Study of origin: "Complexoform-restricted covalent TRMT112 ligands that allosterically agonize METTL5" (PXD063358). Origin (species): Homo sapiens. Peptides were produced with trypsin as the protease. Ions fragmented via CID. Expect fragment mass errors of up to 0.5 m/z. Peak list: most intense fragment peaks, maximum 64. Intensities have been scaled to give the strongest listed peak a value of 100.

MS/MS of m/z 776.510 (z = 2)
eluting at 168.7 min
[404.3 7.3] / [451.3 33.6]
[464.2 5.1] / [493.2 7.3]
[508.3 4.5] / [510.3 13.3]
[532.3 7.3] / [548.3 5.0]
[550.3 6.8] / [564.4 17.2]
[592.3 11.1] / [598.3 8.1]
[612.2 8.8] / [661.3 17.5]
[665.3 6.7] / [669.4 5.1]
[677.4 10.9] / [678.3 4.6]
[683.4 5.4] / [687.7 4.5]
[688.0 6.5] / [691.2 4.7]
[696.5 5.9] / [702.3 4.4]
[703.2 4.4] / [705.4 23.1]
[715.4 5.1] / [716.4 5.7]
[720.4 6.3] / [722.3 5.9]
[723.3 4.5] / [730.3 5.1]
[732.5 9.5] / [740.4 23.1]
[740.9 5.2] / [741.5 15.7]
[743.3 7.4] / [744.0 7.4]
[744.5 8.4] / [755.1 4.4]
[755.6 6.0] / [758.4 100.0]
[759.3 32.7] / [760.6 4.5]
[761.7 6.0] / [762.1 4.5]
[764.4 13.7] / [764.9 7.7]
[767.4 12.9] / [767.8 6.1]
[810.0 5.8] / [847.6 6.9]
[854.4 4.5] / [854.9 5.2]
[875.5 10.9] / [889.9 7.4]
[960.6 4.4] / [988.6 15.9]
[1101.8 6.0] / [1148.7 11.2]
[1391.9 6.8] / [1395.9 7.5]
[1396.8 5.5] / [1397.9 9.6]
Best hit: [TMTpro]-VGMLAVLLK[TMTpro] (very high, 99%)
Mods: a TMTpro tag on the N-terminus and a TMTpro tag on K9; Formula: C60[13C]14H132N12[15N]4O16S; Calculated monoisotopic mass: 1551.0079 Da; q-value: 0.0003; From protein: Mitochondrial glycine transporter (SLC25A38, Q96DW6); Location: 68-76; Species: Homo sapiens; Observed mass: 1551.005 Da; Order taken from the database: G2-M3, A5-V6
Peak labels: 451.3 y1+, 677.4 y3+, 1148.7 y8+, 404.3 b1+, 592.3 b3+, 705.4 b4+, 875.5 b6+, 988.6 b7+, 1101.8 b8+, 758.4 b5-H2O+, 564.4 y2+ or a3+, 767.4 prec-H2O++, 678.3 y3+ M+1, 759.3 b5-H2O+ M+1